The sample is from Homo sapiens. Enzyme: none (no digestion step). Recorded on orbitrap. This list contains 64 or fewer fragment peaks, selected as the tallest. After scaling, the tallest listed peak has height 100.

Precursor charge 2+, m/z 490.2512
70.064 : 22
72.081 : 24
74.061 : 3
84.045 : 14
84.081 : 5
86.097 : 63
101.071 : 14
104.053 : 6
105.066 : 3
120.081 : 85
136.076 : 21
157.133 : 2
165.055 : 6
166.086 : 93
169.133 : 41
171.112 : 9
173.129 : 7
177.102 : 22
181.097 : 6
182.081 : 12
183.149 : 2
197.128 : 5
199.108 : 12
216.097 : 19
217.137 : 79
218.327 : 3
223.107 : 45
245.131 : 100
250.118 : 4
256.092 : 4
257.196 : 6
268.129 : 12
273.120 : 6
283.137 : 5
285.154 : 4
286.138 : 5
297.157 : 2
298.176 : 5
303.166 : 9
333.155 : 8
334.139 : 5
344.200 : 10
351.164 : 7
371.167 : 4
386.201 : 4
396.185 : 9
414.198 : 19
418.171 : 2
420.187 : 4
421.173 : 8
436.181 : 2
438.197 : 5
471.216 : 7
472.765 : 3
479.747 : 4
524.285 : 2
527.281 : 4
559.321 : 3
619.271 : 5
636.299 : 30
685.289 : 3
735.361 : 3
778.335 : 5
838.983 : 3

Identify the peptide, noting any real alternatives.
LMVPTSQGF [very high]

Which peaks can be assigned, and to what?
mz,ion
70.064,immonium P
72.081,immonium V
74.061,immonium T
84.045,immonium Q-NH3
86.097,immonium L/I
101.071,immonium Q
104.053,immonium M
120.081,immonium F
166.086,y1
169.133,internal VP-CO
171.112,internal PT-CO
181.097,internal PT-H2O
197.128,internal VP
199.108,internal PT
216.097,internal SQ
217.137,a2
223.107,y2
245.131,b2
268.129,internal PTS-H2O
273.120,internal SQG
286.138,internal PTS
298.176,internal VPT
333.155,y3-H2O
334.139,y3-NH3
344.200,b3
351.164,y3
414.198,internal PTSQ
420.187,y4-H2O
421.173,y4-NH3
438.197,y4
471.216,internal PTSQG
524.285,b5-H2O
619.271,y6-NH3
636.299,y6
735.361,y7

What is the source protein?
Protein Niban 2 (NIBAN2, Q96TA1), residues 350 to 358.

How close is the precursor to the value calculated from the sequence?
Error in ppm: +3.5 (calculated m/z 490.2495).